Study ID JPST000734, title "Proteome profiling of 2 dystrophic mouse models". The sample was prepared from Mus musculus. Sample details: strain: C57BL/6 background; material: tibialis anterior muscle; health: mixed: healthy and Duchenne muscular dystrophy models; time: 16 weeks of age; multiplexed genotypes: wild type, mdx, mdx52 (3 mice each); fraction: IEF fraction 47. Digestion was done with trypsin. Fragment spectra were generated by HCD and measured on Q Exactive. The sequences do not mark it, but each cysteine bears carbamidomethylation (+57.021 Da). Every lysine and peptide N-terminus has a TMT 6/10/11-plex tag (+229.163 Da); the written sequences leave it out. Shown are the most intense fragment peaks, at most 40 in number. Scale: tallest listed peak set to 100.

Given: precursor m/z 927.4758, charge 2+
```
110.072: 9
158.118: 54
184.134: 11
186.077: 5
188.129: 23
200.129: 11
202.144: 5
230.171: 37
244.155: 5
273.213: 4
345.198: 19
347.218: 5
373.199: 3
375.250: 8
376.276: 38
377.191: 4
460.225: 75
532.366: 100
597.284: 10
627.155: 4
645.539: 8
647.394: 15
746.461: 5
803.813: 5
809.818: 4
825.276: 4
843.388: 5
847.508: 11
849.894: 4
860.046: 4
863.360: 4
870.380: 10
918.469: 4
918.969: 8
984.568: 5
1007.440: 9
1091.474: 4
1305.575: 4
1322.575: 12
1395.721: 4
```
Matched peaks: [(110.072, "H immonium"), (230.171, "whole tag"), (345.198, "b1"), (376.276, "y1"), (460.225, "b2"), (532.366, "y3"), (597.284, "b3"), (647.394, "y4"), (746.461, "y5"), (847.508, "y6"), (870.380, "b6"), (918.469, "prec-H2O^2"), (918.969, "prec-NH3^2"), (984.568, "y7"), (1007.440, "b7"), (1322.575, "b10")]
Peptide: DDHGSEHTVDGVK, 99%
Mods: only the fixed ones
Chemical formula: C72[13C]8H126N20[15N]2O28
Mass error: +2.7 ppm
Intensity explained: 66%
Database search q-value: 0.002
Neutral mass: 1852.937 Da
Cleavage: one end was not made by the enzyme
Order not shown by the fragments: G4-E6, G11-V12